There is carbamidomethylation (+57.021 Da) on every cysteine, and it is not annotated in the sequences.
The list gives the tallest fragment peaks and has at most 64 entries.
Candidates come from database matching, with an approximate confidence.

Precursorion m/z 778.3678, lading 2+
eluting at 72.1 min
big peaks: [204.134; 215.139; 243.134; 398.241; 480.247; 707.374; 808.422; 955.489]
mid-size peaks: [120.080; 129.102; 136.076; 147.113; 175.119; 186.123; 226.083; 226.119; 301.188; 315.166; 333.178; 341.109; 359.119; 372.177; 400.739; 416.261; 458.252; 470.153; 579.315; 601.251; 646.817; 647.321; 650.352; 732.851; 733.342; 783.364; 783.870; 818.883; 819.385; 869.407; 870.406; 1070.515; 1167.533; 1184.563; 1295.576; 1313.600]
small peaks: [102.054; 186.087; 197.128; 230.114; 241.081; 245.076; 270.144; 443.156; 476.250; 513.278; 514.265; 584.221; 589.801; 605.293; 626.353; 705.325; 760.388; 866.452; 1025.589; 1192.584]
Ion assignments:
* 147.113 = y1
* 204.134 = y2
* 333.178 = y3
* 480.247 = y4
* 579.315 = y5
* 650.352 = y6
* 707.374 = y7
* 808.422 = y8
* 955.489 = y9
* 1070.515 = y10
* 1184.563 = y11
* 1313.600 = y12
* 243.134 = b2
* 372.177 = b3
* 601.251 = b5
* 129.102 = y1-H2O
* 186.123 = y2-H2O
* 315.166 = y3-H2O
* 1167.533 = y11-NH3
* 584.221 = b5-NH3
* 215.139 = a2
* 230.114 = internal TGA
* 341.109 = internal END-H2O
* 359.119 = internal END
* 102.054 = immonium E
* 120.080 = immonium F
Best candidate: LEENDFTGAVFEGK
Confidence in the match: 0.99
Runners-up: nothing close
Modifications: none
Elemental formula: C69H102N16O25
Calculated monoisotopic mass: 1554.7202 Da
Order taken from the database: L1-E2

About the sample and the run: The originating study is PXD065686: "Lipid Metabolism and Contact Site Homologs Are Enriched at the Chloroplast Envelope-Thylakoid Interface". The sample was taken from Lathyrus oleraceus. Sample details: material: chloroplast membrane fraction; extract: sucrose gradient membrane fraction, in-gel tryptic digest. Enzyme used for proteolysis: trypsin. Recorded on Orbitrap Eclipse.